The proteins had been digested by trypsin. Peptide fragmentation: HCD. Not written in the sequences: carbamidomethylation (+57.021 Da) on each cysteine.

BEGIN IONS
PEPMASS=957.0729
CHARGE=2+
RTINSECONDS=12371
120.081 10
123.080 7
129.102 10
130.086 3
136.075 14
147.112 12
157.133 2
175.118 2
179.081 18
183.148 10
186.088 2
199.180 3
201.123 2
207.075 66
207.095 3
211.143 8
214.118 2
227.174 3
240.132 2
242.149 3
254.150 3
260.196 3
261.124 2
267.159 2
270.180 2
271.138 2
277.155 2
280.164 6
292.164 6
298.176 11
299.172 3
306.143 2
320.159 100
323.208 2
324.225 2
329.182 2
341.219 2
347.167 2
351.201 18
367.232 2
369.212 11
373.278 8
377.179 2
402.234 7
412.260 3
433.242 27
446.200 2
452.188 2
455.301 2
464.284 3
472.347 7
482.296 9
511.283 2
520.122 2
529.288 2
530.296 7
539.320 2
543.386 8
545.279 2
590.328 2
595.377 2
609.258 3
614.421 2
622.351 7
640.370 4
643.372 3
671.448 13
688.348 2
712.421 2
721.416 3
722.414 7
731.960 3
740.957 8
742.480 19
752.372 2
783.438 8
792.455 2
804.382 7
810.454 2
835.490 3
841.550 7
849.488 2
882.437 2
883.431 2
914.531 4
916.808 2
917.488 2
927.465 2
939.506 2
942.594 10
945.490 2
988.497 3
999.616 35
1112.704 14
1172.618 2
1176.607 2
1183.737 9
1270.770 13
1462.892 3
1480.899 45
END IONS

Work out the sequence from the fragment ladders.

The precursor has m/z 957.0729 and charge 2+, which gives a neutral mass of 1912.131 Da.

y ions, from the C-terminus, starting at water plus a proton (19.018):
y1 147.112: +128.094 = K
y2 260.196: +113.084 = L/I
y3 373.278: +113.082 = L/I
y4 472.347: +99.069 = V
y5 543.386: +71.039 = A
y6 614.421: +71.035 = A
y7 671.448: +57.027 = G
y8 742.480: +71.032 = A
y9 841.550: +99.070 = V
y10 942.594: +101.044 = T
y11 999.616: +57.022 = G
y12 1112.704: +113.088 = L/I
y13 1183.737: +71.033 = A
y14 1270.770: +87.033 = S
y16 1480.899: +210.129 = a gap (could be L/I + P, in either order)
MH+ minus the last y ion: 432.24 = a gap (residues unknown)

The b ladder begins at 1.007 (a proton) and is read from the N-terminus:
b1 207.075: +206.068 = Y with the terminal +43.01
b2 320.159: +113.084 = L/I
b3 433.242: +113.083 = L/I
b4 530.296: +97.054 = P
b5 643.372: +113.076 = L/I
b(n) 914.531: +271.159 = a gap (residues unknown)

Calculated mass 1912.140 Da; matched peptide (+43.01)-YLLPLSALGTVAGAAVLLK. The masses do not tell L from I, so that choice is not read from the ladders.

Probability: 99%
Peaks accounted for: y1 (147.11) | y2 (260.20) | y3 (373.28) | y4 (472.35) | y5 (543.39) | y6 (614.42) | y7 (671.45) | y8 (742.48) | y9 (841.55) | y10 (942.59) | y11 (999.62) | y12 (1112.70) | y13 (1183.74) | y14 (1270.77) | y16 (1480.90) | y16²⁺ (740.96) | b1 (207.08) | b2 (320.16) | b3 (433.24) | b4 (530.30) | b5 (643.37) | b8 (914.53) | y1-H2O (129.10) | y1-NH3 (130.09) | y16-H2O (1462.89) | b7-H2O (783.44) | a1 (179.08) | a2 (292.16) | internal-LP-CO (183.15) | internal-LL-CO (199.18) | internal-LS (201.12) | internal-LP (211.14) | internal-LL (227.17) | internal-ALG (242.15) | internal-AGAA (271.14) | internal-PLS-H2O (280.16) | internal-PLS (298.18) | internal-VAGA (299.17) | internal-LLP (324.23) | internal-SALG (329.18) | internal-PLSA (369.21) | internal-PLSAL (482.30) | internal-PLSALG (539.32) | Imm-Y (136.08)